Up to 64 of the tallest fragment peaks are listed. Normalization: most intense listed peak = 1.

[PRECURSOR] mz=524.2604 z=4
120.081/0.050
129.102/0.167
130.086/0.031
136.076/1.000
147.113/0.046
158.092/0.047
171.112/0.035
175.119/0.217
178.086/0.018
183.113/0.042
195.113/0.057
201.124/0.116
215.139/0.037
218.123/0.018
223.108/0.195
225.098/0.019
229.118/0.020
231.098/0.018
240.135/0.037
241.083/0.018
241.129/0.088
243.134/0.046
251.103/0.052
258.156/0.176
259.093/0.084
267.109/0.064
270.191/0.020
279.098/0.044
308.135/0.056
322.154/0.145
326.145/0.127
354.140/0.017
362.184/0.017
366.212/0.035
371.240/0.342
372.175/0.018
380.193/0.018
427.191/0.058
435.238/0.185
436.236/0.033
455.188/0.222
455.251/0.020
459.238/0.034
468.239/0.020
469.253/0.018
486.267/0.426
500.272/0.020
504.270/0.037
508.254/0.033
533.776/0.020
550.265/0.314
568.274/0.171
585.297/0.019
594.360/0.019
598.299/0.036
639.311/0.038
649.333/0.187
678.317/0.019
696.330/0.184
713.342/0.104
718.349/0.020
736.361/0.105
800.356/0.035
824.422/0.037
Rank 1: TSHEIQKIEEVSYDIM[+15.9949]R
Est. probability: 99%
Runners-up: none
Formula: C89H144N24O32S | Calculated mass: 2093.0099 Da | Precursor mass error: +1.2 ppm | Matched intensity: 84% | Bonds covered: 13 of 16 | Source protein: Pyruvate ferredoxin/flavodoxin oxidoreductase family protein (TDE_0665, Q73PY0) | Organism: Treponema denticola | Order not shown by the fragments: T1-H3, S12-Y13
Annotation:
120.081/0.050 [?]
129.102/0.167 [?]
130.086/0.031 [?]
136.076/1.000 [Y immonium]
147.113/0.046 [?]
158.092/0.047 [y1-NH3]
171.112/0.035 [?]
175.119/0.217 [y1]
178.086/0.018 [?]
183.113/0.042 [?]
195.113/0.057 [?]
201.124/0.116 [int. EV-CO]
215.139/0.037 [int. EI-CO]
218.123/0.018 [y3²⁺]
223.108/0.195 [int. SY-CO]
225.098/0.019 [int. SH]
229.118/0.020 [int. EV]
231.098/0.018 [int. EE-CO]
240.135/0.037 [?]
241.083/0.018 [int. EE-H2O]
241.129/0.088 [?]
243.134/0.046 [int. EI]
251.103/0.052 [int. SY]
258.156/0.176 [y2-CH4SO]
259.093/0.084 [int. EE]
267.109/0.064 [int. HE]
270.191/0.020 [?]
279.098/0.044 [int. YD]
308.135/0.056 [b3-H2O]
322.154/0.145 [y2]
326.145/0.127 [b3]
354.140/0.017 [int. SHE]
362.184/0.017 [int. HEI-H2O]
366.212/0.035 [?]
371.240/0.342 [y3-CH4SO]
372.175/0.018 [int. IEE]
380.193/0.018 [int. HEI]
427.191/0.058 [a4]
435.238/0.185 [y3]
436.236/0.033 [?]
455.188/0.222 [b4]
455.251/0.020 [?]
459.238/0.034 [?]
468.239/0.020 [?]
469.253/0.018 [b8²⁺]
486.267/0.426 [y4-CH4SO]
500.272/0.020 [int. KIEE]
504.270/0.037 [?]
508.254/0.033 [int. HEIQ]
533.776/0.020 [b9²⁺]
550.265/0.314 [y4]
568.274/0.171 [b5]
585.297/0.019 [?]
594.360/0.019 [?]
598.299/0.036 [b10²⁺]
639.311/0.038 [?]
649.333/0.187 [y5-CH4SO]
678.317/0.019 [b6-H2O]
696.330/0.184 [b6]
713.342/0.104 [?]
718.349/0.020 [?]
736.361/0.105 [y6-CH4SO]
800.356/0.035 [y6]
824.422/0.037 [b7]

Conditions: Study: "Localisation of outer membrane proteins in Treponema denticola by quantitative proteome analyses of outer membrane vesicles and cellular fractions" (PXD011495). The sample originates from Treponema denticola ATCC 35405. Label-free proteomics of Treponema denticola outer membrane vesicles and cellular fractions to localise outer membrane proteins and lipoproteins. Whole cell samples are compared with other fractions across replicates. Conditions of this sample: strain: ATCC 35405. Digestion was done with trypsin. The data come from Q Exactive.